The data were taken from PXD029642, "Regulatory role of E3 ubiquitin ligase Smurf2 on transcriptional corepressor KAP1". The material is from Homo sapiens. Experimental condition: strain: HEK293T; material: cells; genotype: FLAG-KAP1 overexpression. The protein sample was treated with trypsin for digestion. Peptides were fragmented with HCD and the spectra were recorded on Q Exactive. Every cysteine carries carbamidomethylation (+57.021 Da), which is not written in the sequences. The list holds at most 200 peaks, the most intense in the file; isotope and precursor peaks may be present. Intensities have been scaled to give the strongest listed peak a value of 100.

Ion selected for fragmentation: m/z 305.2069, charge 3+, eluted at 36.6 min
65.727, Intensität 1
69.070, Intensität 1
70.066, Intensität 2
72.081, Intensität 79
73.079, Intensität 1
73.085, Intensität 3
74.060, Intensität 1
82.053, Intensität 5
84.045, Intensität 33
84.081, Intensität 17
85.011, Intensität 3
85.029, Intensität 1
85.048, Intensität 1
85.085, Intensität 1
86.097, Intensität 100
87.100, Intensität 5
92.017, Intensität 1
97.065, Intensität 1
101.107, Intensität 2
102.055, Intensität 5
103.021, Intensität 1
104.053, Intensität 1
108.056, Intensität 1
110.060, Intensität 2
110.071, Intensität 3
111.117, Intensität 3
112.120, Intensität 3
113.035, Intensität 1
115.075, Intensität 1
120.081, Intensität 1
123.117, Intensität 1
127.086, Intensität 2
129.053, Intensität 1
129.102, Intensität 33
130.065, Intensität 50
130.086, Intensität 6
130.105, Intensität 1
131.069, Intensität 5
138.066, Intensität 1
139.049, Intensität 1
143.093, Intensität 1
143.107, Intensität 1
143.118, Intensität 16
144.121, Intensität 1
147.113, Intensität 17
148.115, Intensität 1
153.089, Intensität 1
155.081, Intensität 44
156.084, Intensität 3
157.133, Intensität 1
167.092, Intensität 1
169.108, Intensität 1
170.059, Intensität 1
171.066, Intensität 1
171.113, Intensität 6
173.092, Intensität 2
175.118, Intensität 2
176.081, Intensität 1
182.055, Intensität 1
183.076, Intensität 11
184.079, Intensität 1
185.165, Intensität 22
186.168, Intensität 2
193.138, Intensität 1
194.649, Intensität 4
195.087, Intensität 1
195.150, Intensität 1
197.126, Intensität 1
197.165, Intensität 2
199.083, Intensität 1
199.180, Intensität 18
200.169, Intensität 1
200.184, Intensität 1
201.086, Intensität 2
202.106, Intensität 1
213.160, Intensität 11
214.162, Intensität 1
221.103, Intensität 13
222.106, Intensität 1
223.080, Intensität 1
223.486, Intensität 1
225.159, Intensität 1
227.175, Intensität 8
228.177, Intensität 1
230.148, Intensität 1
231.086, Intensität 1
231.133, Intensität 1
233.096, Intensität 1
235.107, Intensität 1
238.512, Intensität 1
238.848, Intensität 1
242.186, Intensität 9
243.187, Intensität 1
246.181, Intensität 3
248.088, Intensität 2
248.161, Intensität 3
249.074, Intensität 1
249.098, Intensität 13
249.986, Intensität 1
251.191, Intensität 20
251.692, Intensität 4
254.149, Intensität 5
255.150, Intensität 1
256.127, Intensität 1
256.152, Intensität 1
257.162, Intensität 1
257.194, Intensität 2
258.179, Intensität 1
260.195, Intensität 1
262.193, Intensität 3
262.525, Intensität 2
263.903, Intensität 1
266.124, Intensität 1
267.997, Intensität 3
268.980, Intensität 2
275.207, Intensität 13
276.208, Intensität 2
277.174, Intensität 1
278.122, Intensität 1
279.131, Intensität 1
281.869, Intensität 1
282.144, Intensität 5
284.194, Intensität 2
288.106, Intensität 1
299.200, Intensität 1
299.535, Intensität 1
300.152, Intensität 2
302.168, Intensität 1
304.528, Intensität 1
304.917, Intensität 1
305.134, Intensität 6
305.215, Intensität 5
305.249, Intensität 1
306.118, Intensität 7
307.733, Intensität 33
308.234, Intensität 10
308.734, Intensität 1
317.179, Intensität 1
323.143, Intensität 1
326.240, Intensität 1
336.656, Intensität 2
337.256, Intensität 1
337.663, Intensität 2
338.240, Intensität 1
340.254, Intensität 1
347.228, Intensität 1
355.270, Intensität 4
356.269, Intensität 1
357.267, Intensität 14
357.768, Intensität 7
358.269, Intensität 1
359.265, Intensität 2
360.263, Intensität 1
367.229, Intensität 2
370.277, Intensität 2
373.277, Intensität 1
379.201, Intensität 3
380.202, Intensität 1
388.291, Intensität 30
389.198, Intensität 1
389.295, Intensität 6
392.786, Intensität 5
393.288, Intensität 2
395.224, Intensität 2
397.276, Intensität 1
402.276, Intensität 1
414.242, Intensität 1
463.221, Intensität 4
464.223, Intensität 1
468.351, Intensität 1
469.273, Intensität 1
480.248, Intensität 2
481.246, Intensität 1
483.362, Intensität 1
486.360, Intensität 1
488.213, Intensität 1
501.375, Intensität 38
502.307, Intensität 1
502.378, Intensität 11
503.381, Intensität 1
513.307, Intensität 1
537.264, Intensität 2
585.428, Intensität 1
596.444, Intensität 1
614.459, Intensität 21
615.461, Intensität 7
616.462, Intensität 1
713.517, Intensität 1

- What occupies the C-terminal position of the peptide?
  K = lysine.

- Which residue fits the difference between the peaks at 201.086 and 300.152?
  Spacing 99.066 -> valine (V), residue mass 99.068.

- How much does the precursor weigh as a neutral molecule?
  912.599 Da, calculated as (m/z − 1.00728) × 3.

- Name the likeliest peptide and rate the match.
  EAVLLLKK, 0.99

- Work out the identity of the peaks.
  - 86.097: imm L/I
- 72.081: imm V
- 501.375: y(4)+
- 84.045: imm E-H2O
- 129.102: y(1)-H2O+
- 307.733: y(5)++
- 388.291: y(3)+
- 185.165: internal VL-CO
- 614.459: y(5)+
- 251.191: y(4)++
- 199.180: internal LL-CO
- 147.113: y(1)+
- 84.081: imm K-NH3
- 143.118: internal AV-CO
- 357.267: y(6)++
- 275.207: y(2)+
- 183.076: b(2)-H2O+
- 213.160: internal VL
- 502.378: y(4)+ M+1
- 308.234: y(5)++ M+1
- 242.186: internal LK
- 227.175: internal LL
- 615.461: y(5)+ M+1
- 357.768: y(6)++ M+1
- 130.086: y(1)-NH3+
- 171.113: internal AV
- 389.295: y(3)+ M+1
- 87.100: imm L/I M+1
- 102.055: a(1)+
- 392.786: y(7)++
- 282.144: b(3)-H2O+
- 251.692: y(4)++ M+1
- 194.649: y(3)++
- 355.270: internal LLK
- 73.085: imm V M+1
- 262.193: y(7)+++
- 393.288: y(7)++ M+1
- 173.092: a(2)+
- 186.168: internal VL-CO M+1
- 284.194: internal AVL
- 395.224: b(4)-H2O+
- 201.086: b(2)+
- 101.107: imm K
- 300.152: b(3)+
- 276.208: y(2)+ M+1
- 262.525: y(7)+++ M+1
- 299.200: precursor-H2O+++
- 130.105: y(1)-H2O+ M+1
- 148.115: y(1)+ M+1
- 238.512: y(6)+++
- 243.187: internal LK M+1
- 200.184: internal LL-CO M+1
- 228.177: internal LL M+1
- 184.079: b(2)-H2O+ M+1
- 238.848: y(6)+++ M+1
- 503.381: y(4)+ M+2
- 144.121: internal AV-CO M+1
- 258.179: y(2)-NH3+
- 308.734: y(5)++ M+2
- 214.162: internal VL M+1
- 299.535: precursor-H2O+++ M+1
- 358.269: y(6)++ M+2
- 616.462: y(5)+ M+2
- 195.150: y(3)++ M+1
- 483.362: y(4)-H2O+
- 468.351: internal LLLK
- 74.060: y(1)++